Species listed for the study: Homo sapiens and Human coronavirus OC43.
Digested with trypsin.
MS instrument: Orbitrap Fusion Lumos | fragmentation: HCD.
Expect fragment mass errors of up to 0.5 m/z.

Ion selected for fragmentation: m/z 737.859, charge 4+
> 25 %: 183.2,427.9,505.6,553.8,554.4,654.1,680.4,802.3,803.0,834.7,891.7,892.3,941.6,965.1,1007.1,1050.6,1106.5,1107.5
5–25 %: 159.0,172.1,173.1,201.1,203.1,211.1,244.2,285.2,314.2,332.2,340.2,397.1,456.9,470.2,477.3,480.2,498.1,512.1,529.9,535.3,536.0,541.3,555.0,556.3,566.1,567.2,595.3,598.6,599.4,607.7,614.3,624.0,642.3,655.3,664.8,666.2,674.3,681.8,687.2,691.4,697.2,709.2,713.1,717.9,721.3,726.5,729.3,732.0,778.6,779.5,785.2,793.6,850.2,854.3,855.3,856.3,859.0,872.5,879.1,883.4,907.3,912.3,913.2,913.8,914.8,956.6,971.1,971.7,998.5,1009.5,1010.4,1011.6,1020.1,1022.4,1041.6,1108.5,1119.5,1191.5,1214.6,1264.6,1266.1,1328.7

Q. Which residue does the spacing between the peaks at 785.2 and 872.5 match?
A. The separation is 87.3, consistent with serine (S) at residue mass 87.0.

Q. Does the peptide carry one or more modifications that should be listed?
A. Yes. Modification list: oxidation on M1.

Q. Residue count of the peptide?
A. It has 27 residues.

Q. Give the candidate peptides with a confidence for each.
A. M[Oxidation]HAGQLMSVSSSLPIEGTPPPQMPHFR (prob. 85%); alternatively MHAGQLM[Oxidation]SVSSSLPIEGTPPPQMPHFR (prob. 10%)

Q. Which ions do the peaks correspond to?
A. y4+ 556.3; y7+ 912.3; y8+ 1009.5; y8++ 505.6; y9+ 1106.5; y9++ 553.8; y11+ 1264.6; y15++ 859.0; b2+ 285.2; b5+ 541.3; b7+ 785.2; b8+ 872.5; b15++ 778.6; b8-H2O+ 854.3; y5+ or y19-H2O+++ 687.2; b8-H2O+ M+1 855.3; y9+ M+1 1107.5